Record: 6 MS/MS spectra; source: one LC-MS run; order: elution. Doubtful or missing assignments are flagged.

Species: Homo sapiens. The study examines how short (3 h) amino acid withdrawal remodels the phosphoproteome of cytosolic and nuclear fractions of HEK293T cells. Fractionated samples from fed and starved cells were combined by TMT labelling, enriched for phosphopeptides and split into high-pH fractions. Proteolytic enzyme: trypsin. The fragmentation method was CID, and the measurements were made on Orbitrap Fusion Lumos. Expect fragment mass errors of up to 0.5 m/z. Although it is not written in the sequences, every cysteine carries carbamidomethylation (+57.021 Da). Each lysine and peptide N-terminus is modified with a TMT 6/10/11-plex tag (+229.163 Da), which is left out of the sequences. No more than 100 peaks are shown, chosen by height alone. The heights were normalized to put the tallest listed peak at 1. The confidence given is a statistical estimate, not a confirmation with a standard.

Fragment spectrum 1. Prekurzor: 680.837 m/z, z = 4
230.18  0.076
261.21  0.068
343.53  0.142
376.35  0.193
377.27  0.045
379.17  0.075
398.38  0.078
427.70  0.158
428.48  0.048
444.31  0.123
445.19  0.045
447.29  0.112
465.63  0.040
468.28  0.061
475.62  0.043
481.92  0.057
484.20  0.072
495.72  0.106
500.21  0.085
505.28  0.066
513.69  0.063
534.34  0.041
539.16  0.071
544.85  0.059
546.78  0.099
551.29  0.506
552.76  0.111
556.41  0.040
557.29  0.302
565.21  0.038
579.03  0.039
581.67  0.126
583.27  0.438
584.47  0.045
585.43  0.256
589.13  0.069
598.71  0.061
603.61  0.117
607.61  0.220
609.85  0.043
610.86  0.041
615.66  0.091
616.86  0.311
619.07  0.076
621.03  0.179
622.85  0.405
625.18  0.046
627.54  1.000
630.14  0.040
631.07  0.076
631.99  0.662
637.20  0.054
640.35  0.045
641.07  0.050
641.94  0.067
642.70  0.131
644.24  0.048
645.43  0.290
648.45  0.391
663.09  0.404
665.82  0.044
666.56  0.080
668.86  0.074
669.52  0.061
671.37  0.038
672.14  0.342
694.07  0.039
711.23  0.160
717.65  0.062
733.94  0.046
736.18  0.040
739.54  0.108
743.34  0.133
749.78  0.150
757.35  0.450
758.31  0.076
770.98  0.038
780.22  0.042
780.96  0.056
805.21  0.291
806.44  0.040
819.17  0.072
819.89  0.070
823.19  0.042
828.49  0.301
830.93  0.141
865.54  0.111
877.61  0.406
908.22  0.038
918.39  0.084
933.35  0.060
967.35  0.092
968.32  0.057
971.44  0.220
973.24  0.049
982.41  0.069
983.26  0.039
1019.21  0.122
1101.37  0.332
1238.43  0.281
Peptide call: TEEPAPIPISHSATS(ph)PPGS(ph)VK (95%)
Modifications: phosphorylation on S15 and phosphorylation on S19
What each peak is: y1 at 376.35, y1 isotope at 377.27, y6++ at 447.29, y14+++ at 585.43, y9++ at 616.86, b5 at 757.35, b5 isotope at 758.31, y14-H3PO4++ or y13++ at 828.49, b14++ at 830.93, b15-H3PO4++ at 865.54, y14++ at 877.61, b7 at 967.35, b7 isotope at 968.32

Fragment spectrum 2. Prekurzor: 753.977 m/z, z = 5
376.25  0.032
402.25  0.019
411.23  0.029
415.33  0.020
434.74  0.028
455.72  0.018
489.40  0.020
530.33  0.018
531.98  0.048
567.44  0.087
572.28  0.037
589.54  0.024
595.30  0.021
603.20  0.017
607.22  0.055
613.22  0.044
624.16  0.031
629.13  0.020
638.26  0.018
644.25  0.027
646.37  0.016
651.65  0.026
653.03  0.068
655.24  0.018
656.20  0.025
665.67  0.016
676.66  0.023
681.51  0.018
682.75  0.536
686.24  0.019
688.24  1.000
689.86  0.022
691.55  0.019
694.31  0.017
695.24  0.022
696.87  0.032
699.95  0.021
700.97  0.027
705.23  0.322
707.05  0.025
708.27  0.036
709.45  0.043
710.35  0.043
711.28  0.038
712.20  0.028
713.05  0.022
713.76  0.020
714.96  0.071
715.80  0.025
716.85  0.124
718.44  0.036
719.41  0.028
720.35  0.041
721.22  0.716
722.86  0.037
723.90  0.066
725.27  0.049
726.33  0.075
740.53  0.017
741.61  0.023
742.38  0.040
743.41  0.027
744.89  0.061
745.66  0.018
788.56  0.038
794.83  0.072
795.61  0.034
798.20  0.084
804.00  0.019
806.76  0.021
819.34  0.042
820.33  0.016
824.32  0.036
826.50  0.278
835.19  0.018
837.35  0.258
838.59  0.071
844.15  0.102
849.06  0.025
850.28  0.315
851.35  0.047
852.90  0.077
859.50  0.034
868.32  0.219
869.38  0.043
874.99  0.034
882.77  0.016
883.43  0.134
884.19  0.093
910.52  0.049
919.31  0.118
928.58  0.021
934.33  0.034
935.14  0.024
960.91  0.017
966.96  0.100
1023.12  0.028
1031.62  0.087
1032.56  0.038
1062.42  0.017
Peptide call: TAST(ph)PTPPQTGGGLEPQANGETPQVAVIVRPDDR (75%); else TAS(ph)TPTPPQTGGGLEPQANGETPQVAVIVRPDDR (5%); else TASTPT(ph)PPQTGGGLEPQANGETPQVAVIVRPDDR (5%)
What each peak is (top candidate): b4-H3PO4 at 572.28, y19+++ at 688.24, y14++ at 798.20, y15++ at 826.50, b6-H2O at 850.28, b6-H2O isotope at 851.35, b6 at 868.32, b6 isotope at 869.38, y16++ at 883.43, y17++ at 919.31, y28+++ at 966.96, y19++ at 1031.62

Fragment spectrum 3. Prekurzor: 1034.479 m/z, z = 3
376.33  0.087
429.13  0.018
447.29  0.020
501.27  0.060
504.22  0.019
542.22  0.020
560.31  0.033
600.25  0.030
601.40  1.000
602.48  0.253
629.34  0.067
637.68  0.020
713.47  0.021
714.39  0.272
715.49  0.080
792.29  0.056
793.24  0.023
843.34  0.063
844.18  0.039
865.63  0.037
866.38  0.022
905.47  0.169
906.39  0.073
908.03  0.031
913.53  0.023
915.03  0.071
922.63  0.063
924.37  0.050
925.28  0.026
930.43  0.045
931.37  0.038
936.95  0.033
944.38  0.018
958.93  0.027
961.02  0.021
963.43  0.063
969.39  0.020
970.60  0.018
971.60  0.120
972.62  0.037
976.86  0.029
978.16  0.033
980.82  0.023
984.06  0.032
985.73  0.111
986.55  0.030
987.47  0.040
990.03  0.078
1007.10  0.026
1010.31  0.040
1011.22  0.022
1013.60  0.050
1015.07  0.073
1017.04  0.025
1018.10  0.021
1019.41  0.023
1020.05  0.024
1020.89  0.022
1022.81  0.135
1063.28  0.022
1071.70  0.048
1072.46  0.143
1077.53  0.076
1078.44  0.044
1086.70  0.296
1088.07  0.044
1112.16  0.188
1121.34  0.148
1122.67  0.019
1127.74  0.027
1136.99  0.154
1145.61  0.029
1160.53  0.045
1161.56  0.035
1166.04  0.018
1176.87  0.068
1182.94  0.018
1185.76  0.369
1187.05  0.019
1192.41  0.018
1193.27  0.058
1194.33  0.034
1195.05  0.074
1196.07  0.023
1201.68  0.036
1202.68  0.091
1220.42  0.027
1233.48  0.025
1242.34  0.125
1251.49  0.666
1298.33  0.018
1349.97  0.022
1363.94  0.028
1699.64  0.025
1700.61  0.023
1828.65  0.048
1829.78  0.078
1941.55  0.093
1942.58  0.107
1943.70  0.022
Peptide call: TAVQYIESS(ph)DS(ph)EEIETSELPQK (35%); else TAVQYIES(ph)S(ph)DSEEIETSELPQK (35%); else TAVQYIES(ph)SDS(ph)EEIETSELPQK (25%)
What each peak is (top candidate): y1 at 376.33, b3 at 501.27, y2 at 504.22, y3 at 601.40, y3 isotope at 602.48, b4 at 629.34, y4 at 714.39, y4 isotope at 715.49, b5 at 792.29, b5 isotope at 793.24, y5 at 843.34, y5 isotope at 844.18, b6 at 905.47, b6 isotope at 906.39, y6-NH3 at 913.53, b13++ at 915.03, y6 at 930.43, b14++ at 971.60, y15-H3PO4++ at 985.73, y7-H2O at 1013.60, b16++ at 1086.70, b8 or b17-H2O++ at 1121.34, b18-H3PO4++ at 1145.61, y8 at 1160.53, y8 isotope at 1161.56, b18-H2O++ at 1185.76, b19++ at 1251.49, b12 at 1699.64, b12 isotope at 1700.61, b13 at 1828.65, b14 at 1941.55, b14 isotope at 1942.58

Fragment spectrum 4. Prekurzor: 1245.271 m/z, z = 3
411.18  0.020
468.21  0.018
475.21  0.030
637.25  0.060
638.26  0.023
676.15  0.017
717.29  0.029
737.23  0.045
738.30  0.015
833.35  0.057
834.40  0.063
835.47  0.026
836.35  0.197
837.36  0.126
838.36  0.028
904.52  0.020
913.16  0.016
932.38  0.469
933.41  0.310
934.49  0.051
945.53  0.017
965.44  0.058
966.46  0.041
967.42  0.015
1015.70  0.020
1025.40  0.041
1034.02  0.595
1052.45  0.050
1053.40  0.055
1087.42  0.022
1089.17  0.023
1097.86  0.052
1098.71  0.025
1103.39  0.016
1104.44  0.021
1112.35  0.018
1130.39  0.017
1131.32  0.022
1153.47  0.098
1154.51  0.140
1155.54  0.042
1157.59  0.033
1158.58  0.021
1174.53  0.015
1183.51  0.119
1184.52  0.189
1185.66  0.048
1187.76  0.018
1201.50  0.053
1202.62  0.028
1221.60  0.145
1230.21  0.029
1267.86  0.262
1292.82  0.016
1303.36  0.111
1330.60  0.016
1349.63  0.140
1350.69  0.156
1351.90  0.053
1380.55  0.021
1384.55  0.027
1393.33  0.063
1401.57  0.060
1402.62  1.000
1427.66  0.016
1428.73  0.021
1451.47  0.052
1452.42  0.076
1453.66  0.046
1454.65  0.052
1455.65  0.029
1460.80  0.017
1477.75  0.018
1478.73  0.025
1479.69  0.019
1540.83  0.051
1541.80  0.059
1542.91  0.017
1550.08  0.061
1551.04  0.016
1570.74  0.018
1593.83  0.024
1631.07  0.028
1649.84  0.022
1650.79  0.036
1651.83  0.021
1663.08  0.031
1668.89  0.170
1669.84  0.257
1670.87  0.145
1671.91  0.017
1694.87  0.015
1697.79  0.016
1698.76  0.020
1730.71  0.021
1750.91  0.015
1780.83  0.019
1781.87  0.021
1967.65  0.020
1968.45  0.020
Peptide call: T(ph)PEPVVPTAPELQPSTSTDQPVTSEPTYQATR (99%)
Modifications: phosphorylation on T1
What each peak is: b1 at 411.18, y4 at 475.21, b3 at 637.25, b5 at 833.35, b6-H3PO4 at 834.40, b6-H3PO4 isotope at 835.47, y7 at 836.35, y7 isotope at 837.36, b6 at 932.38, b6 isotope at 933.41, y8 at 965.44, y8 isotope at 966.46, y9 at 1052.45, y10 at 1153.47, y21++ at 1154.51, b9-H2O at 1183.51, b9 at 1201.50, b9 isotope at 1202.62, y12 at 1349.63, y26++ at 1401.57, b11 at 1427.66, b12 at 1540.83, b12 isotope at 1541.80, b13-H2O at 1650.79, b13 at 1668.89, y16 at 1780.83, y16 isotope at 1781.87

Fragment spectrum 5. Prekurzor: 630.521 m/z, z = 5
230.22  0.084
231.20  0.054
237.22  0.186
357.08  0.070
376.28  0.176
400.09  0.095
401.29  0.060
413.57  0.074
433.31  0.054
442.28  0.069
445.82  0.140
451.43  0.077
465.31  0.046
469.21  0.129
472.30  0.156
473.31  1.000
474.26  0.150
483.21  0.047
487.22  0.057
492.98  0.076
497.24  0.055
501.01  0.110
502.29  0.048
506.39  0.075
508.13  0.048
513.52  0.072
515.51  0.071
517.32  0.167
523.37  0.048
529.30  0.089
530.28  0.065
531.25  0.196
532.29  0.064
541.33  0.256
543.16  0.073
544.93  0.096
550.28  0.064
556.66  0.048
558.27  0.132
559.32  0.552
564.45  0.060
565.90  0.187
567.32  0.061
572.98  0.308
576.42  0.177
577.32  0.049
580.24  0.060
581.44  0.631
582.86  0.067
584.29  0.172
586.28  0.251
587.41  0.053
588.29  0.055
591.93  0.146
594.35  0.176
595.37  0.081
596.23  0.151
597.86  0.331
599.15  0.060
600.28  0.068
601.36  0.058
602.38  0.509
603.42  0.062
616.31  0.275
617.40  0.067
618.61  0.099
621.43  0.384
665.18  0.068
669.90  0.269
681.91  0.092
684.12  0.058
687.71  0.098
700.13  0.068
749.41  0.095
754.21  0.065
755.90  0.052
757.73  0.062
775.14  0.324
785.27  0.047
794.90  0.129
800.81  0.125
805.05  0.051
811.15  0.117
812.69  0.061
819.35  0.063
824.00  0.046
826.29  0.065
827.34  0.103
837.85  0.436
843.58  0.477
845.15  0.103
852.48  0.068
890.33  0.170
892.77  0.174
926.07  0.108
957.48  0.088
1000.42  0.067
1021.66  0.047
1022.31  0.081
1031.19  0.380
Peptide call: EQEPIGTDLDAVRT(ph)PEPLEEFPK (80%); else EQEPIGT(ph)DLDAVRTPEPLEEFPK (20%)
What each peak is (top candidate): y2++ at 237.22, y1 at 376.28, b2-H2O at 469.21, y2 at 473.31, y2 isotope at 474.26, b2 at 487.22, y7++ at 544.93, a3 at 588.29, y3-H2O at 602.38, b3 at 616.31, b3 isotope at 617.40, y4 at 749.41, y18+++ at 775.14, b13++ or y12-H3PO4++ at 827.34, b15-H2O++ at 957.48, b16++ at 1031.19

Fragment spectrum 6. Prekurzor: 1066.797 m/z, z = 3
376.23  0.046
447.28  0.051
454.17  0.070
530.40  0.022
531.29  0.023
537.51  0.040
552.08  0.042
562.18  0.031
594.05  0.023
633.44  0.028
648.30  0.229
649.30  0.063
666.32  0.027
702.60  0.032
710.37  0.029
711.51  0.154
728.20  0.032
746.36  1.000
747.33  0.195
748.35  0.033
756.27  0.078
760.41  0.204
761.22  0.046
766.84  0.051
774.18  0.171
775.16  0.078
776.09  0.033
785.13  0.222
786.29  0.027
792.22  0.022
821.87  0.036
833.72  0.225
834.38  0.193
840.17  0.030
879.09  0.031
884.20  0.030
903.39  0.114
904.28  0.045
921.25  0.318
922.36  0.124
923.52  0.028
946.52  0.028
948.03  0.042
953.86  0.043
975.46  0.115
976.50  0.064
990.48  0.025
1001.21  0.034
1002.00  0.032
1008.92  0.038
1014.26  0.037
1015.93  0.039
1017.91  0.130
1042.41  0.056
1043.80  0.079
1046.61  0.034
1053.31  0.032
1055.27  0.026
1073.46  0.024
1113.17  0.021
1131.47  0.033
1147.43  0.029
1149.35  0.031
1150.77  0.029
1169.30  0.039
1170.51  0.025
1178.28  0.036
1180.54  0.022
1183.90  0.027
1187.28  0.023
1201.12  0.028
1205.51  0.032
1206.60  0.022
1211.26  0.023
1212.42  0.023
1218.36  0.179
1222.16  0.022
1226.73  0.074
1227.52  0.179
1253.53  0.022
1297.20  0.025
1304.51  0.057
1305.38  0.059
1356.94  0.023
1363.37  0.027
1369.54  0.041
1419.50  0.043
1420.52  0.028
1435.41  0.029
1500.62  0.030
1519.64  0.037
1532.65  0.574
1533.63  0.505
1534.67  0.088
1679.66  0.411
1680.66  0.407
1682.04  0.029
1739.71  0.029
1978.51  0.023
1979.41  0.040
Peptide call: TSFDQDS(ph)DVDIFPSDFPTEPPS(ph)LPR (80%); else TS(ph)FDQDSDVDIFPSDFPTEPPS(ph)LPR (10%); else T(ph)SFDQDSDVDIFPSDFPTEPPS(ph)LPR (5%)
What each peak is (top candidate): y4-H3PO4 at 454.17, y6-H3PO4 at 648.30, y13-H3PO4++ at 711.51, y6 at 746.36, y6 isotope at 747.33, y13++ at 760.41, y14-H3PO4++ at 785.13, y14++ at 833.72, y16++ at 948.03, y9-H3PO4 at 975.46, b8 at 1205.51, y21-H3PO4++ at 1211.26, b19-H2O++ at 1218.36, b9 at 1304.51, b9 isotope at 1305.38, b10 at 1419.50, b10 isotope at 1420.52, y13 at 1519.64, b11 at 1532.65, b11 isotope at 1533.63, b12 at 1679.66, b12 isotope at 1680.66